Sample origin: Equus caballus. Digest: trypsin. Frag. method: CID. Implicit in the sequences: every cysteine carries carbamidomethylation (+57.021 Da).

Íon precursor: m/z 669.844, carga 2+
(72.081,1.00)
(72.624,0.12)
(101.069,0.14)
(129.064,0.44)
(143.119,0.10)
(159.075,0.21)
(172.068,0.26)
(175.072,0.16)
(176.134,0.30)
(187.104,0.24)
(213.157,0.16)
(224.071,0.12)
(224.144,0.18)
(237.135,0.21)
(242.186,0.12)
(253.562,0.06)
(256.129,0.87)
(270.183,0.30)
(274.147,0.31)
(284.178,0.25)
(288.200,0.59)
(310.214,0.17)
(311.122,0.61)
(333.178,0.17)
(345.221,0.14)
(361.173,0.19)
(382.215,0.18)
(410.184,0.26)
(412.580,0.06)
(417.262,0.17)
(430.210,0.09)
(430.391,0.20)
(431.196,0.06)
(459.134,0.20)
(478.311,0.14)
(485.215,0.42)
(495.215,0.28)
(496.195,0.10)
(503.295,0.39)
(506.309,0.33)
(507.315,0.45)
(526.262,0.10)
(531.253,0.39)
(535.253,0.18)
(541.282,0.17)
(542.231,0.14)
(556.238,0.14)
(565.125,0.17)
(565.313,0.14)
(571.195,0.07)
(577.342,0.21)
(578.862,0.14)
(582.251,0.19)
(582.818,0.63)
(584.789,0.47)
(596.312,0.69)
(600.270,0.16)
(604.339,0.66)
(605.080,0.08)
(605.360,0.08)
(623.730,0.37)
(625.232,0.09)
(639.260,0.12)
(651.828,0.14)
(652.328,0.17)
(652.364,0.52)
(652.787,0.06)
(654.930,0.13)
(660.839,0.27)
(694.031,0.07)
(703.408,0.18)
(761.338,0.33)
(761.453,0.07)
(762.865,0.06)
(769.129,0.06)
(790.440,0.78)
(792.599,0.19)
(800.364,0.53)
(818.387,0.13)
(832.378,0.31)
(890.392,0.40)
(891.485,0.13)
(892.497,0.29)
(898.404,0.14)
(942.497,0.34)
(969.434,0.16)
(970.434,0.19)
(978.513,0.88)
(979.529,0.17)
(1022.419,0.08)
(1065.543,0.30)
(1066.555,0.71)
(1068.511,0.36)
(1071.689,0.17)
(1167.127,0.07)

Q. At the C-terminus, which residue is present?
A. Arginine, written R.

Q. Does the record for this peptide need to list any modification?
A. None.

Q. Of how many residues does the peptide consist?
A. Number of residues: 13.

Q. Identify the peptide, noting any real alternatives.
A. SSVSSTSVTSQIR
How sure: 99%
Close rivals: none close

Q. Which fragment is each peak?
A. 72.081: V immonium, 175.072: b2, 256.129: b3-18, 288.200: y2, 333.178: a4, 361.173: b4, 503.295: y4, 582.818: y11^2+, 604.339: y5, 660.839: prec-18^2+, 703.408: y6, 790.440: y7, 818.387: b9-18, 891.485: y8, 978.513: y9, 1065.543: y10

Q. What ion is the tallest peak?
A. m/z 72.081, ion V immonium, the immonium ion of valine.

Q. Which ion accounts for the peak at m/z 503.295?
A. The peak at m/z 503.295 is the ion y4, which here means the last 4 residues (SQIR), charge 1+.